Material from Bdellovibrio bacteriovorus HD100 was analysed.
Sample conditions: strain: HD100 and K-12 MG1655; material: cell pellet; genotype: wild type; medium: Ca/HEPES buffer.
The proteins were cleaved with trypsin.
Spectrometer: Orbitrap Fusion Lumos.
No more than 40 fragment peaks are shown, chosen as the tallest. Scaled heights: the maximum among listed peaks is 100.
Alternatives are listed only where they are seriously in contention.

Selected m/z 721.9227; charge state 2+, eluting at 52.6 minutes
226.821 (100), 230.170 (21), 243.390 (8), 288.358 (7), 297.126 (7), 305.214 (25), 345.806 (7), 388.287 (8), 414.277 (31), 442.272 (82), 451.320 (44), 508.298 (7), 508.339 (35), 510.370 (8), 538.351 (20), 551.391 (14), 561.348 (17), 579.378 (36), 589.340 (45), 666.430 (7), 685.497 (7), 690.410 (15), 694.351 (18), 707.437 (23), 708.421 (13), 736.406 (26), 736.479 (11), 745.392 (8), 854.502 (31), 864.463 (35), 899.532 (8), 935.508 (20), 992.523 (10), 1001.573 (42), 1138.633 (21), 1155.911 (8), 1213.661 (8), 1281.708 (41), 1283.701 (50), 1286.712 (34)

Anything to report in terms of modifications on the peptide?
Yes, the peptide has a TMTpro tag on the N-terminus and a TMTpro tag on K7.

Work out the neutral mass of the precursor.
Using (m/z − 1.00728) × 2, the mass is 1441.831 Da.

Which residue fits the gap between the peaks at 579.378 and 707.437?
Spacing 128.059 -> glutamine (Q), residue mass 128.059.

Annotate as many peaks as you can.
451.320	y1
508.339	y2
579.378	y3
707.437	y4
854.502	y5
1001.573	y6
442.272	b1
589.340	b2
736.406	b3
864.463	b4
935.508	b5
992.523	b6
690.410	y4-NH3
414.277	a1
561.348	a2
708.421	a3
305.214	cleaved tag

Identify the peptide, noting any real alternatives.
[TMTpro]-HFFQAGK[TMTpro] [confident, 99%]

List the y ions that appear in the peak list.
y1, y2, y3, y4, y5 and y6.

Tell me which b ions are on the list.
b1, b2, b3, b4, b5 and b6.

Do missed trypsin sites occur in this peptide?
The peptide contains none.

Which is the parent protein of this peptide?
Nicotinate-nucleotide adenylyltransferase (Bd2547, Q6MK64), residues 37 to 43.